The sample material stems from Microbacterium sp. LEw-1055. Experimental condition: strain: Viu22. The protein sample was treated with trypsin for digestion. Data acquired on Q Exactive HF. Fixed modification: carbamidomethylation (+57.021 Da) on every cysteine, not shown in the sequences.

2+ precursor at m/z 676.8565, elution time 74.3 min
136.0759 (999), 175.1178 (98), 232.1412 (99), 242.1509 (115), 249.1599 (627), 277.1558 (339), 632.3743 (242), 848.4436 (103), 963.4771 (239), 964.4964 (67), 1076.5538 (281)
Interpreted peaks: {"175.1178": "y1 +R", "232.1412": "y2 +G", "632.3743": "y6", "848.4436": "y8 +TD", "963.4771": "y9 +D", "1076.5538": "y10 +L", "277.1558": "b2 +YL", "249.1599": "a2", "136.0759": "immonium Y"}
What it could be:
1) YLLDTDVTTVGR (99%)
Modifications: none
Calculated monoisotopic mass: 1351.6983 Da
Explained intensity: 94%
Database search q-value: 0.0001
Order not shown by the fragments: Y1-L2, T5-D6, V7-V10